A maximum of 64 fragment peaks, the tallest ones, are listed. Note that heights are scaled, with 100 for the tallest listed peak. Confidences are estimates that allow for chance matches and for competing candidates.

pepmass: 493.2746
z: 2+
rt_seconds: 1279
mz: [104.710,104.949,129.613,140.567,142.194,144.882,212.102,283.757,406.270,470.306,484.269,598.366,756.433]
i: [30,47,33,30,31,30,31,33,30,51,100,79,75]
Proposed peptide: QTSAGAPVVR (90%)
Mass error: -0.6 ppm
Explained intensity: 56%
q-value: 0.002
Fragment assignments: 470.306 is y_4 | 598.366 is y_6 | 756.433 is y_8 | 212.102 is b_2-18 | 484.269 is precursor-18^2

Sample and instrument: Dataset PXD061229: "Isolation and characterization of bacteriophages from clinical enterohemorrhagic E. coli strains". Experimental condition: organism: Escherichia phage; strain: phi315; material: CsCl-purified phage particles; shiga toxin gene: absent. Proteolysis: trypsin. Spectra were recorded on Orbitrap Fusion Lumos using HCD fragmentation.